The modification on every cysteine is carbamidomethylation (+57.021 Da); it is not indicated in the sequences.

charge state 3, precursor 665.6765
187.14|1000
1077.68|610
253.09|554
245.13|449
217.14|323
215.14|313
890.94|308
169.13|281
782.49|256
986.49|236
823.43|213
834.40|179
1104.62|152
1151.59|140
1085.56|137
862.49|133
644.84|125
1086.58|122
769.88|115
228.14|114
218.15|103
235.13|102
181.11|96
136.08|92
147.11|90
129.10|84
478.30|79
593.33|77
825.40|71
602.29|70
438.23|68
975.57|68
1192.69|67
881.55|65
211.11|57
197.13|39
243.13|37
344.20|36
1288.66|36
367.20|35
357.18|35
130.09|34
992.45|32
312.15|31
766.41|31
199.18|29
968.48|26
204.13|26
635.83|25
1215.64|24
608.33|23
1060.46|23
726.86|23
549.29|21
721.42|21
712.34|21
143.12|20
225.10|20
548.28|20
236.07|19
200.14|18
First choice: TLIESYHSDEVKDFIAK
Confidence in the match: secure, 99%
Other candidates: none
PTMs: none
Elemental formula: C90H139N21O30
Monoisotopic mass: 1993.9997 Da
Share of listed intensity explained: 39%
Bonds covered: 10 of 16
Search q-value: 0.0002
Species: Brucella abortus
Neutral mass: 1994.008 Da
Peak identities:
187.14|1000 [a2]
1077.68|610 [?]
253.09|554 [?]
245.13|449 [?]
217.14|323 [?]
215.14|313 [b2]
890.94|308 [y15(2+)]
169.13|281 [?]
782.49|256 [?]
986.49|236 [?]
823.43|213 [?]
834.40|179 [y14(2+)]
1104.62|152 [?]
1151.59|140 [y10]
1085.56|137 [?]
862.49|133 [?]
644.84|125 [y11(2+)]
1086.58|122 [?]
769.88|115 [y13(2+)]
228.14|114 [?]
218.15|103 [y2]
235.13|102 [?]
181.11|96 [?]
136.08|92 [Imm-Y]
147.11|90 [y1]
129.10|84 [y1-H2O]
478.30|79 [y4]
593.33|77 [y5]
825.40|71 [y14-H2O(2+)]
602.29|70 [?]
438.23|68 [?]
975.57|68 [?]
1192.69|67 [?]
881.55|65 [?]
211.11|57 [?]
197.13|39 [b2-H2O]
243.13|37 [?]
344.20|36 [?]
1288.66|36 [y11]
367.20|35 [?]
357.18|35 [?]
130.09|34 [y1-NH3]
992.45|32 [?]
312.15|31 [?]
766.41|31 [?]
199.18|29 [?]
968.48|26 [?]
204.13|26 [?]
635.83|25 [y11-H2O(2+)]
1215.64|24 [?]
608.33|23 [?]
1060.46|23 [?]
726.86|23 [?]
549.29|21 [?]
721.42|21 [y6]
712.34|21 [?]
143.12|20 [?]
225.10|20 [?]
548.28|20 [?]
236.07|19 [?]
200.14|18 [y2-H2O]
Apparently also in the isolation window: HDPVVPLIANVR [z=2] - b2 253.09, b5 548.28, y7 782.49, y8 881.55, y10 1077.68

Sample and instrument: This one is from Brucella abortus. Brucella abortus was exposed for 3 h to seven single stresses (serum, nutrient starvation, acid/heat/salt/osmotic, peroxide/nitric oxide, oxygen deficiency, iron limitation, polymyxin B) and a combined multi-stress, then compared with a control grown in tryptic soy broth. Label-free proteomics quantified the proteome changes, with two biological and two technical replicates per condition. Recorded for this sample: strain: 104-M; material: cells. Proteins were digested with trypsin. The instrument in this experiment was Q Exactive.